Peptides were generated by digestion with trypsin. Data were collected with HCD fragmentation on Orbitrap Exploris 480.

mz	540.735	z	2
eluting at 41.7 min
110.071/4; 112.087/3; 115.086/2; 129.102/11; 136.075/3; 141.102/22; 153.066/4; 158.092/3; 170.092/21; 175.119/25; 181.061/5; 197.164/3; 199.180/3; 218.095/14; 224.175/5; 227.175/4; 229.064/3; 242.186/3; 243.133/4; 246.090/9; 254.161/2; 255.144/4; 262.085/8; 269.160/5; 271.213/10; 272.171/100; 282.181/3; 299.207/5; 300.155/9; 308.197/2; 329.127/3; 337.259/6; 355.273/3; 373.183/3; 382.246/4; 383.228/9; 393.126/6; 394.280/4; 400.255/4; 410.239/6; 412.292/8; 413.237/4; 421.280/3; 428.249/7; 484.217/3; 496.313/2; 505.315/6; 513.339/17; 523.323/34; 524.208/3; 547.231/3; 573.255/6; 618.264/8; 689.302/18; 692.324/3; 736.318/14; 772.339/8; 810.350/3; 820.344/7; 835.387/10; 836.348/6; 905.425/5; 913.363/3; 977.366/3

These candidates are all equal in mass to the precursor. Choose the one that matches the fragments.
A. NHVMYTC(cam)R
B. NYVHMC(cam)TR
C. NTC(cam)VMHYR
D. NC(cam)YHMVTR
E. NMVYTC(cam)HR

E fits best. The b and y ions that match come to 1 for A, 1 for B, 1 for C, 1 for D and 5 for E.

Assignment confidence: 0.90
Marked peaks:
- 175.119: y1
- 573.255: y4
- 736.318: y5
- 835.387: y6
- 246.090: b2
- 158.092: y1-NH3
- 229.064: b2-NH3
- 218.095: a2
- 110.071: imm H
- 112.087: imm R-NH3
- 136.075: imm Y
Likely interfering peptide: NM(ox)MAAC(cam)DPR, charge 2, m/z 541.21; its peaks: b2 262.085, y2 272.171, b3 393.126, y4 547.231, y5 618.264, y6 689.302, y7 820.344